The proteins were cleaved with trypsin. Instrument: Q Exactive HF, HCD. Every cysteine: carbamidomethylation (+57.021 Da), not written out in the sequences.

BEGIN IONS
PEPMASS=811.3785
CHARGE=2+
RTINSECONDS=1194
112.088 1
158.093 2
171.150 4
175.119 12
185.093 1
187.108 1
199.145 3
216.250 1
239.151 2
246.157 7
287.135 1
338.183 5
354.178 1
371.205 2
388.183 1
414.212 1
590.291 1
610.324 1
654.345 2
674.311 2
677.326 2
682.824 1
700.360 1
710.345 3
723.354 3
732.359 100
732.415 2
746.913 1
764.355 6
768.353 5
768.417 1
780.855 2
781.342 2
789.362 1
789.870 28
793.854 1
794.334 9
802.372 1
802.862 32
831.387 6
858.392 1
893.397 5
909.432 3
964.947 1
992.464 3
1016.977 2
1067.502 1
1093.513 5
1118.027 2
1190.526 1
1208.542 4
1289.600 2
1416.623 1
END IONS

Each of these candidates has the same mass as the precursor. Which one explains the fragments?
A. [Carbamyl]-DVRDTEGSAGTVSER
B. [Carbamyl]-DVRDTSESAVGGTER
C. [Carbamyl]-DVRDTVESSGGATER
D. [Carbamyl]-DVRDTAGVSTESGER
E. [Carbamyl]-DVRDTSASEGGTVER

Answer: C
Ion matches (b and y): 7 for A, 7 for B, 12 for C, 7 for D and 7 for E.

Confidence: very likely, 85%
Assigned peaks:
- 175.119: y1 +R
- 590.291: y6
- 677.326: y7 +S
- 764.355: y8 +S
- 893.397: y9 +E
- 992.464: y10 +V
- 1093.513: y11 +T
- 1208.542: y12 +D
- 682.824: y13++ +R
- 732.359: y14++ +V
- 414.212: b3 +[Carbamyl]-DVR
- 858.392: b7
- 158.093: y1-NH3
- 287.135: y2-NH3
- 388.183: y3-NH3
- 1190.526: y12-H2O
- 674.311: y13-NH3++
- 723.354: y14-H2O++
- 802.372: p-H2O++
- 802.862: p-NH3++
- 371.205: VRD internal
- 112.088: imm R-NH3